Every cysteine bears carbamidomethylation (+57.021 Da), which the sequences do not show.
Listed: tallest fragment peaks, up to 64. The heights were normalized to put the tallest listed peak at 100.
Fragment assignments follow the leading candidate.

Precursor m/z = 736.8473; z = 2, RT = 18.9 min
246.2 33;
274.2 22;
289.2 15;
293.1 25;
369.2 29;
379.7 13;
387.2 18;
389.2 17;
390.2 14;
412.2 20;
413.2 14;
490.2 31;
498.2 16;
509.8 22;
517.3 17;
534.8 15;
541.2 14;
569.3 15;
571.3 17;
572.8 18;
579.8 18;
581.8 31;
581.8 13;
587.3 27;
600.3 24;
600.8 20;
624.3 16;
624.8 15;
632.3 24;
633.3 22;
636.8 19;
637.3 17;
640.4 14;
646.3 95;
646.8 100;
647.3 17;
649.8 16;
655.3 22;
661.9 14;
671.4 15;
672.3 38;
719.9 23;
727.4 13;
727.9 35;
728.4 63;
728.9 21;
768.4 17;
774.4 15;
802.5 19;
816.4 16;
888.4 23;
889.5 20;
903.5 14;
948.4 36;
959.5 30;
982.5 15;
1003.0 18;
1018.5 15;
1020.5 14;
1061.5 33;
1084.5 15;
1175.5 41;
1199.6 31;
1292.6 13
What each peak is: 412.2 (y3 +TEY) | 640.4 (y5 +DL) | 768.4 (y6 +K) | 1084.5 (y9 +TSK) | 1199.6 (y10 +D) | 600.3 (y10^2) | 274.2 (b2 +SW) | 389.2 (b3 +D) | 490.2 (b4 +T) | 948.4 (b8) | 1061.5 (b9 +L) | 581.8 (b10^2 +T) | 646.3 (b11^2 +E) | 293.1 (y2-H2O) | 816.4 (b7-NH3) | 246.2 (a2) | 727.9 (precursor-H2O^2)
Match: SWDTSKKDLTEY (99%)
Chemical formula: C65H97N15O24 | Explained intensity: 33% | Cleavages seen: 9 of 11 | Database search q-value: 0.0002 | Organism: Homo sapiens

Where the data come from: Origin (species): Homo sapiens. Conditions of this sample: material: neural retina; clinical group: healthy (no visual impairment). The peptides come from proteins digested with chymotrypsin. Acquisition was done on timsTOF Pro 2. Fragment m/z values are accurate only to about 0.5.